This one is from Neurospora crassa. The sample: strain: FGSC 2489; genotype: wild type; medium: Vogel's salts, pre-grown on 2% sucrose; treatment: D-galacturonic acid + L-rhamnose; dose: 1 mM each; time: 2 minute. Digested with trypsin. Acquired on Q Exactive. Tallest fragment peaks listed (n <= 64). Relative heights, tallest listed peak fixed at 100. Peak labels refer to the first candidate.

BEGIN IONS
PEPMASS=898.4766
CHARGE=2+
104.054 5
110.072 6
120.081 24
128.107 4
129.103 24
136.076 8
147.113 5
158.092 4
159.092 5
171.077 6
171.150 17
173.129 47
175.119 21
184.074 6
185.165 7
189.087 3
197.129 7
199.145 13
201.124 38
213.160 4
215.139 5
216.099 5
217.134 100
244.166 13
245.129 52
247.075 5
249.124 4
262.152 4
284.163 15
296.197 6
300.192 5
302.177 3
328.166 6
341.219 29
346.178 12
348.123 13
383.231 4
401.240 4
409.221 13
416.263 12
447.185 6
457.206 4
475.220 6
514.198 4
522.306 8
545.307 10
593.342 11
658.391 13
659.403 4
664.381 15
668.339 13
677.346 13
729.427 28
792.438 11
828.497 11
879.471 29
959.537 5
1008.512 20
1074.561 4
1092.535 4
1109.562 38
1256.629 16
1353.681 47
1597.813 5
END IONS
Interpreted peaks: {"internal-PF-CO": 217.13, "internal-PF": 245.13, "y12": 1353.68, "y10": 1109.56, "y8": 879.47, "F immonium": 120.08, "y1": 175.12, "y9": 1008.51, "a2": 171.15, "y11": 1256.63, "y6": 664.38, "y12-H2O^2": 668.34, "y3": 409.22, "b2": 199.15, "y12^2": 677.35, "internal-PFT": 346.18, "y5": 593.34, "y7": 792.44, "y4": 522.31, "internal-VP": 197.13, "internal-PFT-H2O": 328.17, "internal-PFTE": 475.22, "b3": 296.20, "y14": 1597.81, "internal-SQ": 216.10, "y1-NH3": 158.09, "y2": 262.15, "internal-FT": 249.12, "y10-NH3": 1092.54}
First choice: VVPFPFTESQAAIFSR
Match probability: 99%
PTMs: none; Error: +4.6 ppm; Matched intensity: 59%; Backbone bonds with an ion: 14 of 15; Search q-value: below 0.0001; Protein match: Flavin dependent monooxygenase (NCU03755, Q1K7B9); Protein positions: 347-362; Precursor neutral mass: 1794.939 Da; Residues whose order the peaks leave open: none